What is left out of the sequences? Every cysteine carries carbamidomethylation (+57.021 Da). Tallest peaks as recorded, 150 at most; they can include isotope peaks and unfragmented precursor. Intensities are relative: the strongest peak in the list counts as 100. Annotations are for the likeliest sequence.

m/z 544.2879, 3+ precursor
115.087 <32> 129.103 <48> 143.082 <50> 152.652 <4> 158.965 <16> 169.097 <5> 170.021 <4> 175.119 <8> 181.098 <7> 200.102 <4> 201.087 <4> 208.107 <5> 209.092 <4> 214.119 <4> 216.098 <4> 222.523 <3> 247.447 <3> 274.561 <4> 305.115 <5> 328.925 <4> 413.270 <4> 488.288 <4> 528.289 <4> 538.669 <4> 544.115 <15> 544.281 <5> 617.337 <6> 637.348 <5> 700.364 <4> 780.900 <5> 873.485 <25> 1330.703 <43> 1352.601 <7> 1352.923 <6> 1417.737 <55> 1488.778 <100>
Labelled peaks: 175.119 [y1]; 488.288 [y4]; 617.337 [y5]; 873.485 [y7]; 637.348 [y11++]; 1330.703 [y12]; 1417.737 [y13]; 1488.778 [y14]; 143.082 [b2]; 214.119 [b3]; 700.364 [y13-H2O++]; 115.087 [a2]; 201.087 [internal AE]; 216.098 [internal ASG]
ID: AAASGAETVKQEANKR
Estimated probability: 0.99
Other candidates: none
Bonds covered: 8 of 15
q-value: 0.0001
Measured neutral mass: 1629.842 Da

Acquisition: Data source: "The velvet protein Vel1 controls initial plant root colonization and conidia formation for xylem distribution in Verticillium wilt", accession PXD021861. The sample is from Verticillium dahliae JR2. Sample conditions: strain: JR2; material: mycelium; medium: potato dextrose medium; time: 72 h growth; extract: GFP-Trap affinity pull-down. Proteins were proteolysed with trypsin. Instrument for these spectra: Q Exactive HF. Processing: isotope clusters collapsed and converted to charge 1; other peaks left as measured.